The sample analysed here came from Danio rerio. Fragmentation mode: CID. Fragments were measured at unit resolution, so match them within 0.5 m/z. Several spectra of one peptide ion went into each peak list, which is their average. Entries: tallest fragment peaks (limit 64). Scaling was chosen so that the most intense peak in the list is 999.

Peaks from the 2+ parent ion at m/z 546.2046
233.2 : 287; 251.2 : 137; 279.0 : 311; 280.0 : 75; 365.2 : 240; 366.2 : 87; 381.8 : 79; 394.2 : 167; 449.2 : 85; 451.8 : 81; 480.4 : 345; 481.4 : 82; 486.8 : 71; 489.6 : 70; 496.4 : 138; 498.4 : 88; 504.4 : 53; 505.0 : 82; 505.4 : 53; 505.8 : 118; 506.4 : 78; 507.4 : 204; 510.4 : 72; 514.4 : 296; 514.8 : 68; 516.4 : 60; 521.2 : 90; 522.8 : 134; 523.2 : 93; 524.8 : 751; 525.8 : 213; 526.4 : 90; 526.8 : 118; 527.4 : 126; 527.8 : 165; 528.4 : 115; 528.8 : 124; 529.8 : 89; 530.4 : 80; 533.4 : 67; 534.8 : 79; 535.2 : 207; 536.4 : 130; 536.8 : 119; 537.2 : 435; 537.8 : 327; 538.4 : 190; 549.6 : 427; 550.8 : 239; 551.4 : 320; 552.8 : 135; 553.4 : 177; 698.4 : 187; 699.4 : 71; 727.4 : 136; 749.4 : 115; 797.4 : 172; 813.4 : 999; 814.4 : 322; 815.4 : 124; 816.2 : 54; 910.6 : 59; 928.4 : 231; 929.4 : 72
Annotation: 365.2 -> y3 +SMK, 480.4 -> y4 +D, 551.4 -> y5 +A, 698.4 -> y6 +M(ox), 813.4 -> y7 +D, 928.4 -> y8 +D, 279.0 -> b2 +YD, 394.2 -> b3 +D, 727.4 -> b6 +M(ox)AD, 533.4 -> y5-H2O, 910.6 -> y8-H2O, 523.2 -> b4-H2O, 251.2 -> a2, 537.2 -> precursor-H2O²⁺, 481.4 -> y4 iso1, 929.4 -> y8 iso1
Peptide call: YDDM(ox)ADSMK
Estimated confidence: 0.99
Mods: oxidation on M4
Formula: C43H66N10O19S2
Theoretical neutral mass: 1090.3947 Da